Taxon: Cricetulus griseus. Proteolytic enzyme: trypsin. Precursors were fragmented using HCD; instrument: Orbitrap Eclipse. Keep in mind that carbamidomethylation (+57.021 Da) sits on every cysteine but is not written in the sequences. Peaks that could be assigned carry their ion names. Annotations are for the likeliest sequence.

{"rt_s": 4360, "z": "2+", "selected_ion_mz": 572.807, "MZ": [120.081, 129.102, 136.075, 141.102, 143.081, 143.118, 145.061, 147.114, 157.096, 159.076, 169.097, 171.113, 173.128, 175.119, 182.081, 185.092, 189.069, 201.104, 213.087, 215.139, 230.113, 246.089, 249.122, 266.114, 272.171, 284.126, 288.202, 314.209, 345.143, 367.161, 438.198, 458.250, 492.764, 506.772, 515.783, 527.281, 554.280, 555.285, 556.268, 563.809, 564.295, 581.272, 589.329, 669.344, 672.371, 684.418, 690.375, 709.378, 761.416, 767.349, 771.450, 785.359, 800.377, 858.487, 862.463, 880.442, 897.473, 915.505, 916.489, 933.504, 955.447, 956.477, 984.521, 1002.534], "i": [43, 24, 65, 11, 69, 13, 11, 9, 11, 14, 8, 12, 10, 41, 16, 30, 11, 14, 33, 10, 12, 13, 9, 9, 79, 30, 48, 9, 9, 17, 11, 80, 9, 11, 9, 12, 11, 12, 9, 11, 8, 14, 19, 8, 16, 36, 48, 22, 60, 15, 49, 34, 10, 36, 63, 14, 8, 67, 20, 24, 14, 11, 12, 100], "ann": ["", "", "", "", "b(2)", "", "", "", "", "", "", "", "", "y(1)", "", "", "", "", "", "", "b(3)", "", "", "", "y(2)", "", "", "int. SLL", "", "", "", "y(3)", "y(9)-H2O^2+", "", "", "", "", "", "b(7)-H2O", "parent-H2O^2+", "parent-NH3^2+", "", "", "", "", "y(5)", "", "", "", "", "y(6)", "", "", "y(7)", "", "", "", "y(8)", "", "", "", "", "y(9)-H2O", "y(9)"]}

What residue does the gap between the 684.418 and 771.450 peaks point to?
Gap: 87.032 | Match: serine (S) | Residue mass: 87.032

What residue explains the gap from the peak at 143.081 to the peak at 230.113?
The residue mass of serine (S) is 87.032, which matches the gap of 87.032.

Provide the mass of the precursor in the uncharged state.
Neutral mass: 1143.599 Da; formula: (m/z − 1.00728) × 2.

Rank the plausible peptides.
AASGSSLLWPR
P(correct): 99%
Alternatives: none

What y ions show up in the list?
y1, y2, y3, y5, y6, y7, y8 and y9.

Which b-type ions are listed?
b2 and b3.

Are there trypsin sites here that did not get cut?
No.